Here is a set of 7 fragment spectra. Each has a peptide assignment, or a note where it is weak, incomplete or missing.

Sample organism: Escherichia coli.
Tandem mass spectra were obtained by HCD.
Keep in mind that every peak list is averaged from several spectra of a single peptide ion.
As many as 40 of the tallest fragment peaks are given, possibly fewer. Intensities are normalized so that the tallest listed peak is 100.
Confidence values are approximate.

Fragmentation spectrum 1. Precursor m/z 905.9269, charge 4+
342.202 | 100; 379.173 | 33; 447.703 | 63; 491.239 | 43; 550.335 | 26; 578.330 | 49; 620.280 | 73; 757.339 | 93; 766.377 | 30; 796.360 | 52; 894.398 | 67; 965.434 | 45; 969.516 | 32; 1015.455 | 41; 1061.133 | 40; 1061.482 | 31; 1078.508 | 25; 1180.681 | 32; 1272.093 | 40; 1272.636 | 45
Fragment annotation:
m/z 342.202: b3
m/z 379.173: y7^2+
m/z 447.703: y8^2+
m/z 491.239: y5
m/z 550.335: a5
m/z 578.330: b5
m/z 620.280: y6
m/z 757.339: y7
m/z 766.377: y15-H2O^2+
m/z 894.398: y8
m/z 965.434: y9
m/z 1061.482: y10-NH3
m/z 1272.093: b22^2+
Matches:
* LIDVHC(cam)DEIDDEQSRFVETVAALAHHEGMGAR	very likely
PTMs: carbamidomethylation on C6; Chemical formula: C152H238N46O53S2; Bond coverage: 8 of 31; Species: Escherichia coli; Residues whose order the peaks leave open: L1-D3, V4-H5, C6-A22, G28-R32

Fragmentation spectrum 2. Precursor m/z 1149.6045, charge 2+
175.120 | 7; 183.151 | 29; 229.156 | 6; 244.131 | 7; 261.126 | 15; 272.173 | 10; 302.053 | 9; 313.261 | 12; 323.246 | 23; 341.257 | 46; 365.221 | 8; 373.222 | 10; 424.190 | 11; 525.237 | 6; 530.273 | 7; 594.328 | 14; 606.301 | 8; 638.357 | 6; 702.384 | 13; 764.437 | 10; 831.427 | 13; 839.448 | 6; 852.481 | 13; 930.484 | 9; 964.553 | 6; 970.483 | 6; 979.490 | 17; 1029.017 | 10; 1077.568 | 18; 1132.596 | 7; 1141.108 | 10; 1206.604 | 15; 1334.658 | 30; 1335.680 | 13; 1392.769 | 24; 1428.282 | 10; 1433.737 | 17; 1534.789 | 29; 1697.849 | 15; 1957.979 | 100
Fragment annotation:
m/z 175.120: y1
m/z 261.126: internal PY
m/z 272.173: y2
m/z 313.261: a3
m/z 323.246: b3-H2O
m/z 341.257: b3
m/z 373.222: y3
m/z 424.190: internal PYY
m/z 525.237: internal PYYT
m/z 530.273: y9-H2O^2+
m/z 702.384: y6
m/z 764.437: b6
m/z 831.427: y7
m/z 930.484: y8
m/z 964.553: b8
m/z 970.483: y16-H2O^2+
m/z 979.490: y16^2+
m/z 1029.017: y17^2+
m/z 1077.568: y9
m/z 1141.108: precursor-NH3^2+
m/z 1206.604: y10
m/z 1334.658: y11
m/z 1335.680: y11 13C
m/z 1433.737: y12
m/z 1534.789: y13
m/z 1697.849: y14
m/z 1957.979: y16
Matches:
* KLVPYYTVQEFVESLETPR	near certain
PTMs: none; Chemical formula: C107H164N24O32; Bond coverage: 14 of 18; Residues whose order the peaks leave open: K1-L2, P4-Y5, S14-E16

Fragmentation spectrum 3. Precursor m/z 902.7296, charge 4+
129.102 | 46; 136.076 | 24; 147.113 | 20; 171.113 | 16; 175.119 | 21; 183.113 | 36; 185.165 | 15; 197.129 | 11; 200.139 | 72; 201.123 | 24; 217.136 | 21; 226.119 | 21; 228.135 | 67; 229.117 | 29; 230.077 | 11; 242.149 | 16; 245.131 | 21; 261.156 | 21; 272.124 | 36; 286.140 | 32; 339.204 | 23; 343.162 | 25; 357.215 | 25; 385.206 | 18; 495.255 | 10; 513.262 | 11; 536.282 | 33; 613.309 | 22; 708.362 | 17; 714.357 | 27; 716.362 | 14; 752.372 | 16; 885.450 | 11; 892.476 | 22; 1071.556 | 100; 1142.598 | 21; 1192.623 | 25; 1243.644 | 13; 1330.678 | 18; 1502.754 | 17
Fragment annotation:
m/z 175.119: y1
m/z 201.123: a2
m/z 229.117: b2
m/z 272.124: internal DGV
m/z 286.140: b3
m/z 343.162: internal LDN
m/z 357.215: a4
m/z 385.206: b4
m/z 536.282: y9^2+
m/z 613.309: y5
m/z 714.357: y6
m/z 716.362: y13^2+
m/z 1071.556: y9
m/z 1142.598: y10
m/z 1243.644: y11
m/z 1330.678: y12
m/z 1502.754: y14
Matches:
* LDGVN(deam)VLLRPVSAESLDNLVATSTAPFITHETAR	toss-up
* LDGVNVLLRPVSAESLDN(deam)LVATSTAPFITHETAR	toss-up
The site of the modification is ambiguous.
Species: Escherichia coli

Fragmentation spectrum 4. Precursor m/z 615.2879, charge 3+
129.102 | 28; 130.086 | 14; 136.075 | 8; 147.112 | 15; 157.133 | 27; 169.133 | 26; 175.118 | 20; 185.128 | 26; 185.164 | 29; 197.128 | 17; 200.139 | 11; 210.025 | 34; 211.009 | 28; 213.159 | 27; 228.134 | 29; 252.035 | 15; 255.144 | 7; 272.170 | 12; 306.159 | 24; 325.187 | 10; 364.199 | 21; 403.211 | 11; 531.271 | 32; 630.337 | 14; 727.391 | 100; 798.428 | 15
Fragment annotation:
m/z 157.133: a2
m/z 169.133: internal PV-CO
m/z 175.118: y1
m/z 185.128: b2
m/z 197.128: internal PV
m/z 200.139: internal VQ-CO
m/z 228.134: internal VQ
m/z 255.144: y2-NH3
m/z 272.170: y2
m/z 325.187: internal PVQ
m/z 364.199: y6^2+
m/z 403.211: y3
m/z 531.271: y4
m/z 630.337: y5
m/z 727.391: y6
m/z 798.428: y7
Matches:
* LAESEASN(deam)DQAPVQMPR	near certain
PTMs: deamidation on N8; Chemical formula: C75H122N22O30S; Bond coverage: 8 of 16; Species: Escherichia coli; Residues whose order the peaks leave open: L1-A2, E3-Q10

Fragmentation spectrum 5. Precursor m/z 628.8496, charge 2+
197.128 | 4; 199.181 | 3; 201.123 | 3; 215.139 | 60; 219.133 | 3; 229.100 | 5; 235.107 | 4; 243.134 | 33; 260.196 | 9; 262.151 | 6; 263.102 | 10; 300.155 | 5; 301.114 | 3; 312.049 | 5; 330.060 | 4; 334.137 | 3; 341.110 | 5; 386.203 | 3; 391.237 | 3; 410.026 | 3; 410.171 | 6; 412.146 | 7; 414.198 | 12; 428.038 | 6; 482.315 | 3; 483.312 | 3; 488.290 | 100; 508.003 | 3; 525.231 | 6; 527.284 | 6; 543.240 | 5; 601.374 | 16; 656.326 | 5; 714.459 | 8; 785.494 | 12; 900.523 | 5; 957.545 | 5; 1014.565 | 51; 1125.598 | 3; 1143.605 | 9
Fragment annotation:
m/z 215.139: a2
m/z 229.100: internal PM
m/z 243.134: b2
m/z 260.196: y2
m/z 300.155: b3
m/z 301.114: internal GGDA
m/z 391.237: y3
m/z 488.290: y4
m/z 525.231: b6-H2O
m/z 543.240: b6
m/z 601.374: y5
m/z 656.326: b7
m/z 714.459: y6
m/z 785.494: y7
m/z 900.523: y8
m/z 957.545: y9
m/z 1014.565: y10
m/z 1125.598: y11-H2O
m/z 1143.605: y11
Matches:
* LEGGDALIPMLK	near certain
PTMs: none; Chemical formula: C56H97N13O17S; Bond coverage: 10 of 11; Species: Escherichia coli; Residues whose order the peaks leave open: L11-K12

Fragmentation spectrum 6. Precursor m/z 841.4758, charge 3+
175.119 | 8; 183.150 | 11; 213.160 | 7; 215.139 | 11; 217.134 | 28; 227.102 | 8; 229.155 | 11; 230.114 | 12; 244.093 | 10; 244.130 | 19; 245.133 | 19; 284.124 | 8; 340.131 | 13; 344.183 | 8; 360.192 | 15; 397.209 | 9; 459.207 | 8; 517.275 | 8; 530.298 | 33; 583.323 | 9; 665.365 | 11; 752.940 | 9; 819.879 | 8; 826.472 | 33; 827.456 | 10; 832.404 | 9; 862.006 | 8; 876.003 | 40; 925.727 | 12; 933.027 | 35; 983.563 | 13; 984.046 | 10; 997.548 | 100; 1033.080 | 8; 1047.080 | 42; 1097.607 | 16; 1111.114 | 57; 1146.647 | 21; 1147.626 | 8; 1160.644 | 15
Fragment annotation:
m/z 213.160: internal VI
m/z 217.134: internal FP-CO
m/z 227.102: internal PE
m/z 244.093: internal NE
m/z 245.133: internal FP
m/z 284.124: internal PEG
m/z 752.940: b13^2+
m/z 826.472: b14^2+
m/z 876.003: b15^2+
m/z 933.027: b16^2+
m/z 997.548: b17^2+
m/z 1047.080: b18^2+
m/z 1111.114: b19^2+
m/z 1160.644: b20^2+
Matches:
* LIDRPIRPLFPEGFVNEVQVIA	very likely
PTMs: none; Chemical formula: C118H188N30O31; Bond coverage: 8 of 21; Species: Escherichia coli; Residues whose order the peaks leave open: L1-G13, I21-A22

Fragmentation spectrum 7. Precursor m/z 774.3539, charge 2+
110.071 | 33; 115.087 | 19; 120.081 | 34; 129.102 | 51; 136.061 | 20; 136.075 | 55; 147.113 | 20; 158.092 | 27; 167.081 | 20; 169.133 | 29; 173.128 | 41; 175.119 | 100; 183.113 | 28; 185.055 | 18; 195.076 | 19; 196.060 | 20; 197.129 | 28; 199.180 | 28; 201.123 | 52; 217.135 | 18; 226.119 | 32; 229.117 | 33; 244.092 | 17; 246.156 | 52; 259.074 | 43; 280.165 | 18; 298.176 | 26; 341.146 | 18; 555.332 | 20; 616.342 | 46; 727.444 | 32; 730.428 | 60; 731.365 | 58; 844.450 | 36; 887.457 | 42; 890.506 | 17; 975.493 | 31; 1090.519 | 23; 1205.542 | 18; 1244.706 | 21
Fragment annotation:
m/z 158.092: y1-NH3
m/z 175.119: y1
m/z 201.123: a2
m/z 229.117: b2
m/z 246.156: y2
m/z 616.342: y5
m/z 731.365: y6
m/z 844.450: y7
m/z 975.493: y8
m/z 1090.519: y9
m/z 1205.542: y10
Matches:
* LDNN(deam)DMIDQLEAR	very likely
* LDN(deam)NDMIDQLEAR	long shot
The site of the modification is ambiguous.
PTMs: deamidation on N4; Chemical formula: C62H102N18O26S; Bond coverage: 9 of 12; Species: Escherichia coli; Residues whose order the peaks leave open: L1-D2, Q9-E11